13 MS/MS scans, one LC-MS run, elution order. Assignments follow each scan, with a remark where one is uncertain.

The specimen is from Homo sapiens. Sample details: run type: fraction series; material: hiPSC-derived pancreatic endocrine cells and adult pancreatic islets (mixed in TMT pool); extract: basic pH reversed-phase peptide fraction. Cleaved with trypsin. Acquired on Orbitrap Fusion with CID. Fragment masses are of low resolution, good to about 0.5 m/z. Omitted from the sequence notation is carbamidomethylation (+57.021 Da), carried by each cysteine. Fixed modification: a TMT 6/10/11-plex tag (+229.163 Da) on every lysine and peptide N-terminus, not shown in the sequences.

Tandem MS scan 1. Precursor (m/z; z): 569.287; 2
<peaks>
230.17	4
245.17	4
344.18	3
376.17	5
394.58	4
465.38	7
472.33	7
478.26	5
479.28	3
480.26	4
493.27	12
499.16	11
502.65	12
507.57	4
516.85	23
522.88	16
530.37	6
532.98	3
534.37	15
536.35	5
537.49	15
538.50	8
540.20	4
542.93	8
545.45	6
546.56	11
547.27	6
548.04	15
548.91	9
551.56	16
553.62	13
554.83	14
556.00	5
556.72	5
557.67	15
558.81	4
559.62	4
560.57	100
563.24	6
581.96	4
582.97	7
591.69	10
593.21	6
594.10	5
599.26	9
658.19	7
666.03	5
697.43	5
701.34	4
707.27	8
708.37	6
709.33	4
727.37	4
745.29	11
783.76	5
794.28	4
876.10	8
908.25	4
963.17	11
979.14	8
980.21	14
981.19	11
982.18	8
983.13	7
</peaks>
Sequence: NQWSMSR
Chance of being right: 0.99
Matched intensity: 24%
Backbone bonds with an ion: 4 of 6
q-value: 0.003
Protein: Exportin-7 (XPO7, Q9UIA9)
Protein's organism: Homo sapiens
Order not fixed by the main ion series: M5-R7
Peaks accounted for: 480.26 (y4), 794.28 (y6), 344.18 (b1), 472.33 (b2), 745.29 (b4), 245.17 (y2-17), 376.17 (y3-17), 727.37 (b4-18), 560.57 (precursor-18(2+))

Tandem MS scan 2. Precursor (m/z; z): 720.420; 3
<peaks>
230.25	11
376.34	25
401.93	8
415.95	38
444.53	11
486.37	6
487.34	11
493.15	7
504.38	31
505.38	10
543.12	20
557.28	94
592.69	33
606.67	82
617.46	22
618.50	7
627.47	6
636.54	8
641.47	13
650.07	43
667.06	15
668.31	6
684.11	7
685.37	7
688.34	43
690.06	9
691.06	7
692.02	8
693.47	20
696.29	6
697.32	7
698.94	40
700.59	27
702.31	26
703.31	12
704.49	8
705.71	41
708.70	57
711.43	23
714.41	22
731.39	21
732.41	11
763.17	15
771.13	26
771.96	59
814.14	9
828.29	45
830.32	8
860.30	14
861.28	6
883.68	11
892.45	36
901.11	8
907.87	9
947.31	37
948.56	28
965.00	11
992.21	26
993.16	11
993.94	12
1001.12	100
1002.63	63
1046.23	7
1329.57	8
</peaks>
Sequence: NKEGPQVSENLQK via the M+1 peak
Chance of being right: 0.80
Other candidates: N[+0.9840]KEGPQVSENLQK, probability 0.15
Deamidation and a 13C precursor both add about 1 Da.
Protein: Nuclear receptor coactivator 7 (NCOA7, Q8NI08)
Protein's organism: Homo sapiens
Peaks accounted for (first sequence): 376.34 (y1), 504.38 (y2), 617.46 (y3), 731.39 (y4), 860.30 (y5), 636.54 (y9(2+)), 907.87 (y12(2+)), 830.32 (b3), 415.95 (b3(2+)), 444.53 (b4(2+)), 493.15 (b5(2+)), 557.28 (b6(2+)), 606.67 (b7(2+)), 650.07 (b8(2+)), 828.29 (b11(2+)), 892.45 (b12(2+)), 486.37 (y2-18), 487.34 (y2-17), 627.47 (y9-18(2+)), 705.71 (b9-18(2+)), 505.38 (y2 13C), 618.50 (y3 13C), 732.41 (y4 13C), 861.28 (y5 13C)

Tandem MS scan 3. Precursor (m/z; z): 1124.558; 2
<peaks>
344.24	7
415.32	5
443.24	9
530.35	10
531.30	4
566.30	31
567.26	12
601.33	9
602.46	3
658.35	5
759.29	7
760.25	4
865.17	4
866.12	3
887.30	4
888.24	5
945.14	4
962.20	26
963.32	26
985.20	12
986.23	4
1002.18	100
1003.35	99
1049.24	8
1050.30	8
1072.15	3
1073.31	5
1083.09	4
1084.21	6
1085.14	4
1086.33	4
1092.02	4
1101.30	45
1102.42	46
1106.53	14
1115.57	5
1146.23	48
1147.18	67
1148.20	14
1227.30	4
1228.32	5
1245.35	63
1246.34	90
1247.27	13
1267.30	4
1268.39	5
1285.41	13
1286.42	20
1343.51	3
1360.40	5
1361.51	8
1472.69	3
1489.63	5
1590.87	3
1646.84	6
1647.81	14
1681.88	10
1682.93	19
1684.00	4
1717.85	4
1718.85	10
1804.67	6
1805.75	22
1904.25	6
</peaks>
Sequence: NVSAGTQ[+0.9840]DVPSPPSDYVER
Chance of being right: 0.60
Other candidates: NVSAGTQDVPSPPSDYVER via the M+1 peak, probability 0.30
Deamidation and a 13C precursor both add about 1 Da.
Protein: Occludin (OCLN, Q16625)
Protein's organism: Homo sapiens
Peaks accounted for (first sequence): 566.30 (y4), 865.17 (y7), 962.20 (y8), 1049.24 (y9), 1146.23 (y10), 1245.35 (y11), 1360.40 (y12), 1489.63 (y13), 1647.81 (y15), 1718.85 (y16), 1805.75 (y17), 344.24 (b1), 443.24 (b2), 530.35 (b3), 601.33 (b4), 658.35 (b5), 759.29 (b6), 888.24 (b7), 1102.42 (b9), 1286.42 (b11), 1682.93 (b15), 1343.51 (y12-17), 1472.69 (y13-17), 985.20 (b8-18), 1268.39 (b11-18), 415.32 (a2), 1115.57 (precursor-18(2+)), 531.30 (b3 13C), 567.26 (y4 13C), 602.46 (b4 13C), 760.25 (b6 13C), 986.23 (b8-18 13C), 1684.00 (b15 13C)

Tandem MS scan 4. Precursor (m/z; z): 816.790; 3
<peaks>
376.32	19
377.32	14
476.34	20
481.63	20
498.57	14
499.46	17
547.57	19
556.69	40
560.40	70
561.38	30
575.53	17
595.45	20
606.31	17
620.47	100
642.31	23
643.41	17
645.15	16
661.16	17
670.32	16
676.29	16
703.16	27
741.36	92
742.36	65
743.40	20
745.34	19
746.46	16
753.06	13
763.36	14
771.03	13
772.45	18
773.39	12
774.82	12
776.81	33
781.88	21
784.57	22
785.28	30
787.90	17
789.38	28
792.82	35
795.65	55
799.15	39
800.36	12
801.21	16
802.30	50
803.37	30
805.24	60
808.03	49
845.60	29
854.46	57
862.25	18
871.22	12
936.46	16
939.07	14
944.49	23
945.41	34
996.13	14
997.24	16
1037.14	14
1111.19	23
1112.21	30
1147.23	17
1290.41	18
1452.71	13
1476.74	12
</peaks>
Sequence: NNALVPGTIQVN[+0.9840]GHGGQPSK via the M+1 peak
Chance of being right: 0.80
Peaks accounted for: 376.32 (y1), 560.40 (y3), 745.34 (y5), 802.30 (y6), 606.31 (y10(2+)), 776.81 (y13(2+)), 805.24 (y14(2+)), 642.31 (b4), 741.36 (b5), 944.49 (b17(2+)), 785.28 (y6-17), 670.32 (y4-18 or y11(2+)), 561.38 (y3 13C), 803.37 (y6 13C)

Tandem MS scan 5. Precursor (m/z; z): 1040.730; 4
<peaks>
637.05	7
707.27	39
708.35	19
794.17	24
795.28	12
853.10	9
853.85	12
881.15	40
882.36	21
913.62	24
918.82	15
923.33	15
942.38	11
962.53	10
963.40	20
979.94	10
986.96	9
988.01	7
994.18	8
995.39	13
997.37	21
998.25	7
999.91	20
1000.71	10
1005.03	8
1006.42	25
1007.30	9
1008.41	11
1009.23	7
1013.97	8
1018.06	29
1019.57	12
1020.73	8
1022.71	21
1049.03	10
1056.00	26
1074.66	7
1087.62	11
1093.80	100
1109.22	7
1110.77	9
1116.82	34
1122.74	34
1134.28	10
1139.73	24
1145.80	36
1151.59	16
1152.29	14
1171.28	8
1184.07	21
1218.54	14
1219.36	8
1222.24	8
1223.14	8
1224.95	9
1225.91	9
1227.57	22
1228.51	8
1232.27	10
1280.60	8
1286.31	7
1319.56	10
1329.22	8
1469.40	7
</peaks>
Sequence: LRNEDYHDYSSTDVSPEESPSEGLNNLSSPGSYQR via the M+1 peak
Chance of being right: 0.80
Other candidates: LRNEDYHDYSSTDVSPEESPSEGLNN[+0.9840]LSSPGSYQR, probability 0.05; LRNEDYHDYSSTDVSPEESPSEGLNNLSSPGSYQ[+0.9840]R, probability 0.05
Deamidation and a 13C precursor both add about 1 Da.
Protein: Proton-coupled amino acid transporter 1 (SLC36A1, Q7Z2H8)
Protein's organism: Homo sapiens
Peaks accounted for (first sequence): 707.27 (y6), 794.17 (y7), 881.15 (y8), 994.18 (y9), 1222.24 (y11), 1074.66 (y20(2+)), 1224.95 (y23(2+)), 1006.42 (b15(2+)), 1227.57 (b19(2+)), 1469.40 (b24(2+)), 1093.80 (b27(3+)), 1122.74 (b28(3+)), 1151.59 (b29(3+)), 1286.31 (b33(3+)), 1218.54 (b19-18(2+)), 1184.07 (b18(2+) or b30(3+)), 1319.56 (b21(2+) or y25(2+)), 708.35 (y6 13C), 795.28 (y7 13C)

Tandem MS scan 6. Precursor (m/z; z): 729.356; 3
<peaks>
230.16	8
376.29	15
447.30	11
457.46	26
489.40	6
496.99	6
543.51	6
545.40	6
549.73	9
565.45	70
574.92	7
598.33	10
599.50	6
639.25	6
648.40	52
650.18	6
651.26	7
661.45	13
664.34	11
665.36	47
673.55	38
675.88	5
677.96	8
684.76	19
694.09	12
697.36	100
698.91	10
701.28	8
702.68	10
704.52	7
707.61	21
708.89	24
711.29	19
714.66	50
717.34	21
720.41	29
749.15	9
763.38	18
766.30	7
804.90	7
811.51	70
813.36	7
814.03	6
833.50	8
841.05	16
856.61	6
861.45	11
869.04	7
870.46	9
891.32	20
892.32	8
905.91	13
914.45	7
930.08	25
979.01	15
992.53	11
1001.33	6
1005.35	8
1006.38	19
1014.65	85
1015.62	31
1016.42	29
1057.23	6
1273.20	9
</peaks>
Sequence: GYDFESETDTETIAK plus a sodium ion in place of a proton (+21.982 Da), site not determined
Chance of being right: 0.90
Protein: Glutamine--fructose-6-phosphate aminotransferase [isomerizing] 1 (GFPT1, Q06210)
Protein's organism: Homo sapiens
Peaks accounted for: 376.29 (y1), 447.30 (y2), 661.45 (y4), 891.32 (y6), 565.45 (y8(2+)), 673.55 (y10(2+)), 811.51 (y12(2+)), 869.04 (y13(2+)), 648.40 (b9(2+)), 698.91 (b10(2+)), 763.38 (b11(2+)), 814.03 (b12(2+)), 870.46 (b13(2+)), 905.91 (b14(2+)), 543.51 (y3-17), 664.34 (y10-18(2+)), 639.25 (b9-18(2+)), 804.90 (b12-18(2+)), 861.45 (b13-18(2+)), 813.36 (a5), 892.32 (y6 13C)

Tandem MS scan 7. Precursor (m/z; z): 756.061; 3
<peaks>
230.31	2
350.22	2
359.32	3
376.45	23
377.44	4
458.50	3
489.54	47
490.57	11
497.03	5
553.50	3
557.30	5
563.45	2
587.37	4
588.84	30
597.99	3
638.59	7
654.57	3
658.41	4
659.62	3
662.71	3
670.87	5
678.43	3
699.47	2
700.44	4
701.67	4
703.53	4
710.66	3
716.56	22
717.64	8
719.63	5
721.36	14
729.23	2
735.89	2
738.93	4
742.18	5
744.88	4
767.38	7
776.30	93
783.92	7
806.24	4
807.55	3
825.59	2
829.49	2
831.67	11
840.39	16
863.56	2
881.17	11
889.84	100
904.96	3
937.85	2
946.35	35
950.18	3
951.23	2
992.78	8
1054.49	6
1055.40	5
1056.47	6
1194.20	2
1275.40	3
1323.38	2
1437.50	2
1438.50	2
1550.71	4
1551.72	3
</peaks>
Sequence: GEFDQGSDEENIQVLK
Chance of being right: 0.99
Matched intensity: 65%
Backbone bonds with an ion: 8 of 15
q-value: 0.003
Cleavage: one end was not made by the enzyme
Order not fixed by the main ion series: G1-F3, Q5-G6, S7-E9, E10-N11, Q13-V14
Peaks accounted for: 376.45 (y1), 489.54 (y2), 716.56 (y4), 563.45 (b3), 678.43 (b4), 863.56 (b6), 597.99 (b9(2+)), 719.63 (b11(2+)), 1550.71 (b12), 776.30 (b12(2+)), 889.84 (b14(2+)), 946.35 (b15(2+)), 588.84 (b9-18(2+) or y3), 377.44 (y1 13C), 490.57 (y2 13C), 717.64 (y4 13C), 1551.72 (b12 13C)

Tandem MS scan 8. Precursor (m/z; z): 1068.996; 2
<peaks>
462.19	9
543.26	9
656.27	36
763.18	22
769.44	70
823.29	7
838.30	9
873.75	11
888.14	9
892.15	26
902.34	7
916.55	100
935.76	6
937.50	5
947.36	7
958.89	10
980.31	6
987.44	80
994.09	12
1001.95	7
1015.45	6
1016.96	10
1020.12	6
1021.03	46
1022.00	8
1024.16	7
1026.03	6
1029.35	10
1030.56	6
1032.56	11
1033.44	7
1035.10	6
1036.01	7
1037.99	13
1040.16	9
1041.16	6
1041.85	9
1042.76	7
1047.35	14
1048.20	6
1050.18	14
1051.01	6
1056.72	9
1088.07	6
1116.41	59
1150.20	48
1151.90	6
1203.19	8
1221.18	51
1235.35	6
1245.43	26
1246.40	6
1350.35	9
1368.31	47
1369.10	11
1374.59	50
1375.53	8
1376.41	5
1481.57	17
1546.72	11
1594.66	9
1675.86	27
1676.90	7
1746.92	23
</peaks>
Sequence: QNALLFAEEEDGEAGAED
Chance of being right: 0.99
Matched intensity: 73%
Backbone bonds with an ion: 11 of 17
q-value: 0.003
Protein: Neurosecretory protein VGF (VGF, O15240)
Protein's organism: Homo sapiens
Cleavage: one end was not made by the enzyme
Order not fixed by the main ion series: Q1-A3, D11-G12, G15-D18
Peaks accounted for: 462.19 (y5), 763.18 (y8), 892.15 (y9), 1021.03 (y10), 1150.20 (y11), 1221.18 (y12), 1368.31 (y13), 1481.57 (y14), 1594.66 (y15), 543.26 (b3), 656.27 (b4), 769.44 (b5), 916.55 (b6), 987.44 (b7), 1116.41 (b8), 1245.43 (b9), 1374.59 (b10), 1546.72 (b12), 1675.86 (b13), 1746.92 (b14), 1203.19 (y12-18), 1350.35 (y13-18), 1022.00 (y10 13C), 1246.40 (b9 13C), 1375.53 (b10 13C), 1676.90 (b13 13C)

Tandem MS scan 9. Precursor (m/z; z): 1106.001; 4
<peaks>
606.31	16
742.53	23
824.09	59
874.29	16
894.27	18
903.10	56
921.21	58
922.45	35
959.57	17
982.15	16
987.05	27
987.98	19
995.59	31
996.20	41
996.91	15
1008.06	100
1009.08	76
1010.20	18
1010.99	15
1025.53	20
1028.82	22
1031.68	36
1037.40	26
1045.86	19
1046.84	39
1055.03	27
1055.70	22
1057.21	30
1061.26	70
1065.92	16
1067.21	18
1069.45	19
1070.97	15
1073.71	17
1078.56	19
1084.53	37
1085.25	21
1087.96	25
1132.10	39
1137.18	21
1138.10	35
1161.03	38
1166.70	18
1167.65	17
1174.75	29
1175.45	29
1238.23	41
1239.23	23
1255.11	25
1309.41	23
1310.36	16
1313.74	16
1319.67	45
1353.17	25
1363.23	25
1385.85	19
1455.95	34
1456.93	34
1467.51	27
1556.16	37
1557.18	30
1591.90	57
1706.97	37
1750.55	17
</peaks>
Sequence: DTDTLVHEAGSQYGTWTEQCQSGESLATESPDSSATSTR via the M+2 peak
Chance of being right: 0.55
Other candidates: DTDTLVHEAGSQYGTWTEQCQ[+0.9840]SGESLATESPDSSATSTR via the M+1 peak, probability 0.15; DTDTLVHEAGSQYGTWTEQ[+0.9840]CQSGESLATESPDSSATSTR via the M+1 peak, probability 0.10; DTDTLVHEAGSQ[+0.9840]YGTWTEQCQSGESLATESPDSSATSTR via the M+1 peak, probability 0.10
Deamidation and a 13C precursor both add about 1 Da.
Protein: Uncharacterized protein KIAA1671 (KIAA1671, Q9BY89)
Protein's organism: Homo sapiens
Peaks accounted for (first sequence): 824.09 (y8), 921.21 (y9), 1008.06 (y10), 1137.18 (y11), 1238.23 (y12), 1309.41 (y13), 874.29 (b6), 606.31 (b9(2+)), 996.20 (b16(2+)), 1175.45 (b19(2+)), 1255.11 (b20(2+)), 1455.95 (b24(2+)), 1556.16 (b26(2+)), 903.10 (b15(2+) or y9-18), 1009.08 (y10 13C), 1239.23 (y12 13C), 1310.36 (y13 13C)

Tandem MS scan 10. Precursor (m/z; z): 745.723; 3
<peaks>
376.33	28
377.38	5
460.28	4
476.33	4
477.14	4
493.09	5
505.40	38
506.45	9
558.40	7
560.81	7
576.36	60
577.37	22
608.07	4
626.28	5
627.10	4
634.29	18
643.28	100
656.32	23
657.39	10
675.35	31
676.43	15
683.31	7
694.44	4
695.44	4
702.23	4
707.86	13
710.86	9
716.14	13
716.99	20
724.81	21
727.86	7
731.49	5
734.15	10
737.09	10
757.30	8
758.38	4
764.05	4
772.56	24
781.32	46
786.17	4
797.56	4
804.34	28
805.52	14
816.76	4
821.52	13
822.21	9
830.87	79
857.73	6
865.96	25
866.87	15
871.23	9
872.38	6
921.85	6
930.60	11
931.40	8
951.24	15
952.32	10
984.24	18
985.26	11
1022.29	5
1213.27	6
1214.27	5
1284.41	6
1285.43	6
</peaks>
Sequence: DDPVTNLN[+0.9840]NAFEVAEK
Chance of being right: 0.40
Other candidates: DDPVTNLNN[+0.9840]AFEVAEK, probability 0.35; DDPVTN[+0.9840]LNNAFEVAEK, probability 0.25
These differ only in where the modification sits.
Protein: Alpha-actinin-4 (ACTN4, O43707)
Protein's organism: Homo sapiens
Peaks accounted for (first sequence): 376.33 (y1), 505.40 (y2), 576.36 (y3), 675.35 (y4), 804.34 (y5), 951.24 (y6), 476.33 (y6(2+)), 626.28 (y9(2+)), 460.28 (b2), 656.32 (b4), 757.30 (b5), 871.23 (b6), 1284.41 (b10), 643.28 (b10(2+)), 716.14 (b11(2+)), 781.32 (b12(2+)), 830.87 (b13(2+)), 865.96 (b14(2+)), 930.60 (b15(2+)), 558.40 (y3-18), 821.52 (b13-18(2+)), 377.38 (y1 13C), 506.45 (y2 13C), 577.37 (y3 13C), 657.39 (b4 13C), 676.43 (y4 13C), 758.38 (b5 13C), 805.52 (y5 13C), 872.38 (b6 13C), 952.32 (y6 13C)

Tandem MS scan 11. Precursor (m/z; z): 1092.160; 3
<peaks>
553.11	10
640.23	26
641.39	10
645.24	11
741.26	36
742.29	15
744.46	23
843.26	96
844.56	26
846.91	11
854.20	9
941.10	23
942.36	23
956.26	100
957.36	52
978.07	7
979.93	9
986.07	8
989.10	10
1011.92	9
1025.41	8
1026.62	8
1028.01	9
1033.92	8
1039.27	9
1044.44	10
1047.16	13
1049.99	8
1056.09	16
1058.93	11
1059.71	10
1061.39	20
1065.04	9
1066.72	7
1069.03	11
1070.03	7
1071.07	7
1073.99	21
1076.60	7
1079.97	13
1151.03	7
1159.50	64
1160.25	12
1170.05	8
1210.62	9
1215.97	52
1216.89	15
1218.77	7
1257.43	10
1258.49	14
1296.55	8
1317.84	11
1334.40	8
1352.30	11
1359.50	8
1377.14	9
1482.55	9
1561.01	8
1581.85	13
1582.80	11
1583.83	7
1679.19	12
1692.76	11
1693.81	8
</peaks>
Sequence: DGDGAVVLPNEDAVCDCSTQSLTSCFAR via the M+1 peak
Chance of being right: 0.99
Matched intensity: 58%
Backbone bonds with an ion: 12 of 27
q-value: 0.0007
Protein: Microtubule cross-linking factor 2 (MTCL2, O94964)
Protein's organism: Homo sapiens
Order not fixed by the main ion series: D1-A5, P9-E11, D12-A13, C15-C17, S18-S21, C25-R28
Peaks accounted for: 553.11 (y4), 640.23 (y5), 741.26 (y6), 854.20 (y7), 1257.43 (y11), 1692.76 (y14), 846.91 (y14(2+)), 1159.50 (y20(2+)), 1215.97 (y21(2+)), 645.24 (b5), 744.46 (b6), 843.26 (b7), 956.26 (b8), 1296.55 (b11), 1482.55 (b13), 1581.85 (b14), 1210.62 (b21(2+)), 1317.84 (b23(2+)), 1352.30 (b24-18(2+)), 641.39 (y5 13C), 742.29 (y6 13C), 957.36 (b8 13C), 1582.80 (b14 13C), 1693.81 (y14 13C)

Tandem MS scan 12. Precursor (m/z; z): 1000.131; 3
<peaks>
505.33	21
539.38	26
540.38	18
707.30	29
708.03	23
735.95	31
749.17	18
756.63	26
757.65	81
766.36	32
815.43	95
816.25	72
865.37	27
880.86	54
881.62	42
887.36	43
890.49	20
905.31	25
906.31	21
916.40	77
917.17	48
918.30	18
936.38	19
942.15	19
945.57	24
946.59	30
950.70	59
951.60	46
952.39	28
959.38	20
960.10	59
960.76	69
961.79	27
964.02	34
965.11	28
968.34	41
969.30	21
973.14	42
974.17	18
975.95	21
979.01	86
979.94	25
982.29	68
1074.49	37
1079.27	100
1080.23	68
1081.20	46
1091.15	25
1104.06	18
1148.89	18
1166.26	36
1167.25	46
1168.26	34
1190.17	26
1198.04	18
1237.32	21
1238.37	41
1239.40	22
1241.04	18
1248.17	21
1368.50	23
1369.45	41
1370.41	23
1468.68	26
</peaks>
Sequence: SMDHFDDIGPSVVMASPGMM[+15.9949]QSGLSR via the M+1 peak
Chance of being right: 0.35
Other candidates: SMDHFDDIGPSVVMASP[+15.9949]GMMQSGLSR via the M+1 peak, probability 0.35; SMDHFDDIGPSVVMASPGM[+15.9949]MQSGLSR via the M+1 peak, probability 0.20
These differ only in where the modification sits.
Protein: Cleavage and polyadenylation specificity factor subunit 3 (CPSF3, Q9UKF6)
Protein's organism: Homo sapiens
Peaks accounted for (first sequence): 982.29 (y9), 1079.27 (y10), 1166.26 (y11), 1237.32 (y12), 960.76 (y19(2+)), 539.38 (b7(2+)), 1190.17 (b8), 815.43 (b13(2+)), 880.86 (b14(2+)), 916.40 (b15(2+)), 960.10 (b16(2+)), 1368.50 (y13 or b24(2+)), 1080.23 (y10 13C)

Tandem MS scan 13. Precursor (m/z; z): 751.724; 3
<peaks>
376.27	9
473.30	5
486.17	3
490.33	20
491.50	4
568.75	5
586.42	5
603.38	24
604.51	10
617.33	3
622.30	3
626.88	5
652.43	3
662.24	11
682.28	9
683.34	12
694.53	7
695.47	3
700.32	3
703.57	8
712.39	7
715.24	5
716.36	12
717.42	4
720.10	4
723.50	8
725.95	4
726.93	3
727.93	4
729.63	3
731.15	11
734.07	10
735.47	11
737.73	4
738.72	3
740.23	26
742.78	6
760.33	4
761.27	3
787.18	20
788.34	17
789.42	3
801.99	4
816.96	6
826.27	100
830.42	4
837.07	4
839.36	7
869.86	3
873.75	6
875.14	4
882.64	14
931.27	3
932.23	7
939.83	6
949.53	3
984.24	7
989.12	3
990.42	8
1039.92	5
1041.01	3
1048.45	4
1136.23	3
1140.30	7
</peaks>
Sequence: QLCDN[+0.9840]AGFDATNILNK
Chance of being right: 0.70
Other candidates: Q[+0.9840]LCDNAGFDATNILNK, probability 0.25
These differ only in where the modification sits.
Protein: T-complex protein 1 subunit eta (CCT7, Q99832)
Protein's organism: Homo sapiens
Peaks accounted for (first sequence): 376.27 (y1), 490.33 (y2), 603.38 (y3), 716.36 (y4), 830.42 (y5), 568.75 (b8(2+)), 662.24 (b10(2+)), 826.27 (b13(2+)), 882.64 (b14(2+)), 473.30 (y2-17), 491.50 (y2 13C), 604.51 (y3 13C), 717.42 (y4 13C)